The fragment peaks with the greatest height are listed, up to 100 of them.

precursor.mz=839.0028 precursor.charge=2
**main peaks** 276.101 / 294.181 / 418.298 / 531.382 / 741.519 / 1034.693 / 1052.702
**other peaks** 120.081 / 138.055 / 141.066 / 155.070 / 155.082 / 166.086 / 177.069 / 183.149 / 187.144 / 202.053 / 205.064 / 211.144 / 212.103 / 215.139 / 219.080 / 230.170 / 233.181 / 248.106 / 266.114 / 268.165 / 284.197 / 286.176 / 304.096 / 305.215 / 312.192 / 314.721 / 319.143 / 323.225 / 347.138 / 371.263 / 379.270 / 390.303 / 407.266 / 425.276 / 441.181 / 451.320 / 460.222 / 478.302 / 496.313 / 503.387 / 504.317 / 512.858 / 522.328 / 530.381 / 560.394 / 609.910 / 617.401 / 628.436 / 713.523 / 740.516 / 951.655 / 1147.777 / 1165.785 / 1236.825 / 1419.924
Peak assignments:
ion	m/z
y(1) +F	166.086
y(4) +M(ox)GA	441.181
b(1) +(tmtpro)-L	418.298
b(2) +I	531.382
b(3) +P	628.436
b(4) +L	741.519
b(6) +PL	951.655
b(7) +T	1052.702
b(8) +L	1165.785
b(9) +A	1236.825
b(7)-H2O	1034.693
b(8)-H2O	1147.777
a(1)	390.303
a(2)	503.387
a(4)	713.523
int. M(ox)G-CO	177.069
int. IP-CO	183.149
int. LT-CO	187.144
int. M(ox)G	205.064
int. IP	211.144
int. LT	215.139
int. AM(ox)	219.080
int. TLA-H2O	268.165
int. AM(ox)G	276.101
int. TLA	286.176
int. PLT-H2O	294.181
int. PLT	312.192
int. AM(ox)GA	347.138
int. LPLT	425.276
int. PLTLA	496.313
int. PLPLT	522.328
imm F	120.081
intact tag	305.215
Sequence: (tmtpro)-LIPLPLTLAM(ox)GAF - near certain, 99%
Modifications: a TMTpro tag on the N-terminus and oxidation on M10
Chemical formula: C74[13C]7H134N14[15N]2O19S
Calculated mass: 1675.9907 Da
Precursor error: +0.2 ppm
Matched intensity: 87%
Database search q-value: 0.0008
Protein match: Mitochondrial import receptor subunit TOM40 homolog isoform X1 (TOMM40, A0A9F5MXN8)
Species: Python bivittatus
Measured neutral mass: 1675.991 Da
Cleavage: one end was not made by the enzyme

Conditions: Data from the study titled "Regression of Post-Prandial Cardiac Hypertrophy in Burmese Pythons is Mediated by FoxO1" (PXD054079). Biological source: Python bivittatus. Digest: trypsin. The mass spectrometer used for acquisition was Q Exactive HF-X. Processing: isotope clusters collapsed and converted to charge 1; other peaks left as measured.